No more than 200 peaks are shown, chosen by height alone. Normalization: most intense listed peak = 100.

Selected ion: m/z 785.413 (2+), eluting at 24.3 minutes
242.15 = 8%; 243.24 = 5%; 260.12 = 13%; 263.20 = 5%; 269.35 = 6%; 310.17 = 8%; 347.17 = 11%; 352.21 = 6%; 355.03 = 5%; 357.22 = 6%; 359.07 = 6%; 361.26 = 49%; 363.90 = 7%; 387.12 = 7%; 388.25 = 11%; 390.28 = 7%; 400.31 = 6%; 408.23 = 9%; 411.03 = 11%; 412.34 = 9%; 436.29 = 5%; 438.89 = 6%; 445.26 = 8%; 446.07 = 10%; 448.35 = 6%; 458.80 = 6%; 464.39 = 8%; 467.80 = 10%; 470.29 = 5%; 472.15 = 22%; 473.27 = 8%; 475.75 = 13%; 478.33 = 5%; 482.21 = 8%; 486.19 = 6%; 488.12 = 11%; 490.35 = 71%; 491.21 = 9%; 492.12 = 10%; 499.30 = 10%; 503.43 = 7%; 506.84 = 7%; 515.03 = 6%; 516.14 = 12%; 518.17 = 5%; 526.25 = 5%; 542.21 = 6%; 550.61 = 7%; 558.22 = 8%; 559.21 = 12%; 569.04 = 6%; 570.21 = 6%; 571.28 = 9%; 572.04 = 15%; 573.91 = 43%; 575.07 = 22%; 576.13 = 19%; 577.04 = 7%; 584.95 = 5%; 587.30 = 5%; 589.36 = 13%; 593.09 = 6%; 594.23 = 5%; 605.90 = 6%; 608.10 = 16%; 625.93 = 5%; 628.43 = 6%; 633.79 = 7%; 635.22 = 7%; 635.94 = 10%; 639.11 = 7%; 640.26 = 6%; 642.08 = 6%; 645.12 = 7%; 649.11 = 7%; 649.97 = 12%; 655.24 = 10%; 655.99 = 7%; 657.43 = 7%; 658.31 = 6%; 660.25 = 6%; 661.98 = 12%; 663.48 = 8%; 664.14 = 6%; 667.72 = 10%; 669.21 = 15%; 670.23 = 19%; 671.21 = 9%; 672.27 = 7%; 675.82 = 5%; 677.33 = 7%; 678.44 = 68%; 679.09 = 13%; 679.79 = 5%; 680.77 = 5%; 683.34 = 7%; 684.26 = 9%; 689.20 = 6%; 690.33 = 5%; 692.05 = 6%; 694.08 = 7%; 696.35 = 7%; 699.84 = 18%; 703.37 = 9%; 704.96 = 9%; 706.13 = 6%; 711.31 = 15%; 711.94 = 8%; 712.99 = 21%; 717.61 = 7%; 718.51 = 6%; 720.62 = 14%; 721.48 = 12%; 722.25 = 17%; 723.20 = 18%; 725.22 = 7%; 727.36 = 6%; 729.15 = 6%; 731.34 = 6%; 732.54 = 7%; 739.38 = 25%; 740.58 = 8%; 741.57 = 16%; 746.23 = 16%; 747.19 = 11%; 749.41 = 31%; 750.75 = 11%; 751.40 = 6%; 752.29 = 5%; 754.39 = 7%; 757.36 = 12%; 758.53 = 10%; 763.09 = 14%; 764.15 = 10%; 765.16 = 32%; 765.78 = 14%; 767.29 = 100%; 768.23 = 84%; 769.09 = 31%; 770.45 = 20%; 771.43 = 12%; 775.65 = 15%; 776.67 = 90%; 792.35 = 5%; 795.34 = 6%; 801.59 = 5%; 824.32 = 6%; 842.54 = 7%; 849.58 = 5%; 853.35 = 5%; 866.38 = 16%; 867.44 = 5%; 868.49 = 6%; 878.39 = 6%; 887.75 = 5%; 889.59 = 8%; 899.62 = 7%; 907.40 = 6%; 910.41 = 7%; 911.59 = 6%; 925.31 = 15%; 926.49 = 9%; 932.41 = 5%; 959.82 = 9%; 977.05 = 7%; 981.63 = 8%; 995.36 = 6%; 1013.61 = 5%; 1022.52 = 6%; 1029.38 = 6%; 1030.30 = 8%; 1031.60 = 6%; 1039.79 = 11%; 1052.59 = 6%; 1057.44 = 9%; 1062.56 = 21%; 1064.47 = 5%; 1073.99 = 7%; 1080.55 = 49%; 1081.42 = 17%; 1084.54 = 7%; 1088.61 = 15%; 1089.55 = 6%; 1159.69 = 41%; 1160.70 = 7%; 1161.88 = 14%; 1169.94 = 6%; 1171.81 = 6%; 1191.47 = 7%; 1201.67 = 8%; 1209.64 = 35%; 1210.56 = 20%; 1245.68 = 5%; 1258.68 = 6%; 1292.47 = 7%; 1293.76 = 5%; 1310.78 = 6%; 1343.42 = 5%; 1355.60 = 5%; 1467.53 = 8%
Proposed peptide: LTPVAYGC[Trioxidation]KVETIK - more likely than not
Measured neutral mass: 1568.811 Da
Fragment assignments:
y2: 260.12
y3: 361.26
b5-H2O: 464.39
y4: 490.35
y4 M+1: 491.21
y5: 589.36
y12++: 678.44
precursor-H2O++: 776.67
b8: 853.35
y7: 868.49
b10-H2O: 1062.56
b10: 1080.55
b10 M+1: 1081.42
y9: 1088.61
y9 M+1: 1089.55
y10: 1159.69
y10 M+1: 1160.70
b11: 1209.64
b11 M+1: 1210.56
y11: 1258.68
b12: 1310.78

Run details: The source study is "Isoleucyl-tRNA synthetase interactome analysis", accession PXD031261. The biological material was derived from Homo sapiens. The sample: strain: HEK293T; material: cells; extract: anti-Flag affinity purification eluate, in-gel tryptic digest. The proteins had been digested by trypsin. These are CID spectra acquired on Orbitrap Fusion Lumos. Fragments were measured at unit resolution, so match them within 0.5 m/z.